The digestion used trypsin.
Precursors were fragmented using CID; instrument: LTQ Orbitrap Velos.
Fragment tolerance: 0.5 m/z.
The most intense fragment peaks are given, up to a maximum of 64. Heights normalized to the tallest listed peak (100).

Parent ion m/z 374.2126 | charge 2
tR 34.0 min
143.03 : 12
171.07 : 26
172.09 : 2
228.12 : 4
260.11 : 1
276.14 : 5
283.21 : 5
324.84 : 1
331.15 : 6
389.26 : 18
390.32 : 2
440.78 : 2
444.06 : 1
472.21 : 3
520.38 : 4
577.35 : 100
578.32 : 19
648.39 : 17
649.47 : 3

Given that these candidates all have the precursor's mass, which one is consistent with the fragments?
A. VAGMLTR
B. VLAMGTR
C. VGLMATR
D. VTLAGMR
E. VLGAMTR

A = VAGMLTR.

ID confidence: very high, 99%
What each peak is: 143.03 -> a2 | 171.07 -> b2 | 228.12 -> b3 | 276.14 -> y2 | 331.15 -> a4 | 389.26 -> y3 | 390.32 -> y3 M+1 | 472.21 -> b5 | 520.38 -> y4 | 577.35 -> y5 | 578.32 -> y5 M+1 | 648.39 -> y6 | 649.47 -> y6 M+1